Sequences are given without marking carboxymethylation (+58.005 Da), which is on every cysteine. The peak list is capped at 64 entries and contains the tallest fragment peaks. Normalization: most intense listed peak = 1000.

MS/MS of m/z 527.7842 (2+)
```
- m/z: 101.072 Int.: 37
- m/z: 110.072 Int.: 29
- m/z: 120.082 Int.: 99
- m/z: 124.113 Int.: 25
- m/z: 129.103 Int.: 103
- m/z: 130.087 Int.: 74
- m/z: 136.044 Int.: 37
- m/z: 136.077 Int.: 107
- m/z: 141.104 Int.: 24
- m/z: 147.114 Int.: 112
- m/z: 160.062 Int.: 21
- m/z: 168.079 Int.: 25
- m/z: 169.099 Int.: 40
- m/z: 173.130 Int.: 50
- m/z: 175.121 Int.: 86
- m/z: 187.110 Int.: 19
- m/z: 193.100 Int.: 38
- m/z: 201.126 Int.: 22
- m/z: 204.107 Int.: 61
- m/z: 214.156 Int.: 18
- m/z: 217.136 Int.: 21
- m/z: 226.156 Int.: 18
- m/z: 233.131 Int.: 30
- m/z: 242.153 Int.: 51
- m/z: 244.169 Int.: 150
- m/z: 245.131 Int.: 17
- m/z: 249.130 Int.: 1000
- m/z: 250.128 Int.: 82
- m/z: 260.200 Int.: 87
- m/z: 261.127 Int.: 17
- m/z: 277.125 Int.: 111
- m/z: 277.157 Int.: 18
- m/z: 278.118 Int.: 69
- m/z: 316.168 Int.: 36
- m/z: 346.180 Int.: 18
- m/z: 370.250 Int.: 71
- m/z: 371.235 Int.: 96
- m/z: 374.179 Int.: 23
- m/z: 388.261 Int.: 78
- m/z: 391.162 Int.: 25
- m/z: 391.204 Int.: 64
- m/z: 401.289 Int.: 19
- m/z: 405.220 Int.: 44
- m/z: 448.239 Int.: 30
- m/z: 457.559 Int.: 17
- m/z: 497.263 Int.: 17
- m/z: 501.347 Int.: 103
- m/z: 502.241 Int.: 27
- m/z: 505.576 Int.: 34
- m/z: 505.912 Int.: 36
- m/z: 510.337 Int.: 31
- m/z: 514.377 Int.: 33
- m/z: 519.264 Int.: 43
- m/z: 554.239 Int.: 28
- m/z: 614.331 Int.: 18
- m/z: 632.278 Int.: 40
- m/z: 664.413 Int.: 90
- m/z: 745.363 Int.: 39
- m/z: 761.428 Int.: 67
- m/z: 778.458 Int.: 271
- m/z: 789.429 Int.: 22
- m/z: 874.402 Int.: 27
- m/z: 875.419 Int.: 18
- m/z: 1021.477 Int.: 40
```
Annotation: 147.114: y1; 260.200: y2; 388.261: y3; 501.347: y4; 664.413: y5; 778.458: y6; 277.125: b2; 554.239: b4; 129.103: y1-18; 130.087: y1-17; 370.250: y3-18; 371.235: y3-17; 761.428: y6-17; 136.044: a1; 249.130: a2; 242.153: internal IQ; 277.157: internal YI; 278.118: internal NY; 391.204: internal INY; 405.220: internal YIQ; 519.264: internal NYIQ; 101.072: imm. Q; 136.077: imm. Y
Top candidate: M(diox)INYIQLK - strong
Elemental formula: C47H79N11O14S | Matched intensity: 66% | Bonds covered: 6 of 7 | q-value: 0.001 | Stretches of unproven order: M1-I2

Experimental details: organism=Sus scrofa. Conditions of this sample: material: small intestinal submucosa; treatment: decellularized (commercial). Digestion of the proteins employed trypsin. What were the spectra measured on? Orbitrap Fusion.